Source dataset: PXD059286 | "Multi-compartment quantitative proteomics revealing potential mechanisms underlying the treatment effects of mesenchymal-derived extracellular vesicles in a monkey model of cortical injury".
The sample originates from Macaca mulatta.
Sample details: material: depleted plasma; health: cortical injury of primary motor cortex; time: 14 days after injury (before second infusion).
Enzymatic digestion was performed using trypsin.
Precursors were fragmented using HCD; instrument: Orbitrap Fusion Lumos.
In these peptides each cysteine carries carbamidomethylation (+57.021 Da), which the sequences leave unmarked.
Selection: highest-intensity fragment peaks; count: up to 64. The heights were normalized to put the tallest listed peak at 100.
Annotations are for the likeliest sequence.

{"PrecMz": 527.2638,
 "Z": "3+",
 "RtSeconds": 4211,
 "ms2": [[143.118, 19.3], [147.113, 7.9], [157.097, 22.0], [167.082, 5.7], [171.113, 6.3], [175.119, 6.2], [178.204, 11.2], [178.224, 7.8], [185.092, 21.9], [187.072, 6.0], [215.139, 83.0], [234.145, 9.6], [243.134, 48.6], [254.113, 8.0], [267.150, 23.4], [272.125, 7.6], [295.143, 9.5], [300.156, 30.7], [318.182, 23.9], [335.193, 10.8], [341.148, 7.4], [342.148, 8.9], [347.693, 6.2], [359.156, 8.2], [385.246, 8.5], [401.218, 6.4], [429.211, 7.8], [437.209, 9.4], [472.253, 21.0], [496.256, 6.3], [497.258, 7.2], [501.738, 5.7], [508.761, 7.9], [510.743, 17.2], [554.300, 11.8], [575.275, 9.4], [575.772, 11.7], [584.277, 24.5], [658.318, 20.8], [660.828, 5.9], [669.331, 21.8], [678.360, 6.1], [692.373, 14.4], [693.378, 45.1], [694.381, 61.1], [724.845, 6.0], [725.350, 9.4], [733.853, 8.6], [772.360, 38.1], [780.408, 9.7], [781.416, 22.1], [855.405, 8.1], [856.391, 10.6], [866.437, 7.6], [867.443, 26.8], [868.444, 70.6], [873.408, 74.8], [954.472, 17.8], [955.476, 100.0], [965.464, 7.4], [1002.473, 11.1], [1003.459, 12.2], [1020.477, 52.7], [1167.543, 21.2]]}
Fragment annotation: 147.113 (y1 +K), 234.145 (y2 +S), 335.193 (y3 +T), 472.253 (y4 +H), 658.318 (y6 +GE), 772.360 (y7 +N), 873.408 (y8 +T), 437.209 (y8(2+)), 1020.477 (y9 +F), 510.743 (y9(2+)), 1167.543 (y10 +F), 584.277 (y10(2+)), 669.331 (y12(2+) +GL), 733.853 (y13(2+) +E), 243.134 (b2 +LE), 300.156 (b3 +G), 855.405 (y8-H2O), 1002.473 (y9-H2O), 1003.459 (y9-NH3), 501.738 (y9-H2O(2+)), 575.275 (y10-H2O(2+)), 724.845 (y13-H2O(2+)), 215.139 (a2), 143.118 (int. GL-CO), 171.113 (int. GL), 187.072 (int. EG), 267.150 (int. FF-CO), 295.143 (int. FF), 318.182 (int. GLF), 575.772 (y10-H2O(2+) 13C), 725.350 (y13-H2O(2+) 13C)
Putative peptide: LEGLFFTNGEHTSK
Certainty: almost certain
Modified residues: none | Chemical formula: C71H106N18O23 | Theoretical neutral mass: 1578.7678 Da | Precursor mass error: +1.1 ppm | Share of listed intensity explained: 53% | Order not shown by the fragments: G9-E10